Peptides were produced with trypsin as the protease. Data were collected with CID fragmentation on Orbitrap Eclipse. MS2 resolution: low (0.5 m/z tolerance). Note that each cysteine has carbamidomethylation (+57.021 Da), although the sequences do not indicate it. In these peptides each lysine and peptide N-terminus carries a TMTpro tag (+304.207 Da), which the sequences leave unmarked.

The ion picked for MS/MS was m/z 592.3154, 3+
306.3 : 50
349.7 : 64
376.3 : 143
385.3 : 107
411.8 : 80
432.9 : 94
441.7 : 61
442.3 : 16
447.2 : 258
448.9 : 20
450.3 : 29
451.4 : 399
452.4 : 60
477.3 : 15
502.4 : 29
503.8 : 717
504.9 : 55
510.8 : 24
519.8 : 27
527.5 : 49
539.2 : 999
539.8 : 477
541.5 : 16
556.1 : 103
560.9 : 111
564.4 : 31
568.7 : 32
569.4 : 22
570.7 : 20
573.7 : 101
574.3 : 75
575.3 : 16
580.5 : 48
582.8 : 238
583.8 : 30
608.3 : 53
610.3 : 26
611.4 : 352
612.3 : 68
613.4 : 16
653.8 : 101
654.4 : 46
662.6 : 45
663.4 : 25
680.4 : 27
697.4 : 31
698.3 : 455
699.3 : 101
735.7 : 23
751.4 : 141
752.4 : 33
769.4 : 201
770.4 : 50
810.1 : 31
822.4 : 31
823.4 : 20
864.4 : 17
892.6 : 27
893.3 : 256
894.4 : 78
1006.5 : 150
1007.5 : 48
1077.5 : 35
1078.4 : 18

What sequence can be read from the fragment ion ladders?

Neutral mass 1773.924 Da (precursor m/z 592.3154, 3+).

Stepping through the y ions from the C-terminus, beginning from water plus a proton (19.018):
y1 451.4: +432.4 = K(+304.21)
y2 611.4: +160.0 = C(+57.02)
y3 698.3: +86.9 = S
y4 769.4: +71.1 = A
From the last y ion to the whole peptide (MH+): 1005.5 = residues left unassigned

Starting from a proton (1.007), the b series reads from the N-terminus:
b(n) 751.4: +750.4 = residues left unassigned
b(n) 822.4: +71.0 = A
b(n) 893.3: +70.9 = A
b(n) 1006.5: +113.2 = L/I
b(n) 1077.5: +71.0 = A
Between the last b ion and the whole peptide (MH+ - H2O): 679.4 = residues left unassigned

Combined: <750.4>AALASCK. These steps give only the mass of each gap. Each L may be isoleucine.

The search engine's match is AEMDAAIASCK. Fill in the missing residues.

750.4: [TMTpro]-AEMD, 750.354 by calculation
The peptide's calculated mass is 1773.925 Da.

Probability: 99%
Peak labels: y2^2 (306.3); y3^2 (349.7); b1 or b4^2 (376.3); y4^2 (385.3); b5^2 (411.8); y5-18^2 (432.9); y5^2 (441.7); b6^2 (447.2); y1 (451.4); y1 13C (452.4); b7^2 (503.8); b8^2 (539.2); b9-18^2 (573.7); b9^2 (582.8); a3 (608.3); y2 (611.4); y2 13C (612.3); b10-18^2 (653.8); y3-18 (680.4); y3 (698.3); y3 13C (699.3); b4 (751.4); y4 (769.4); y4 13C (770.4); b5 (822.4); b5 13C (823.4); b6 (893.3); b6 13C (894.4); b7 (1006.5); b7 13C (1007.5); b8 (1077.5); b8 13C (1078.4)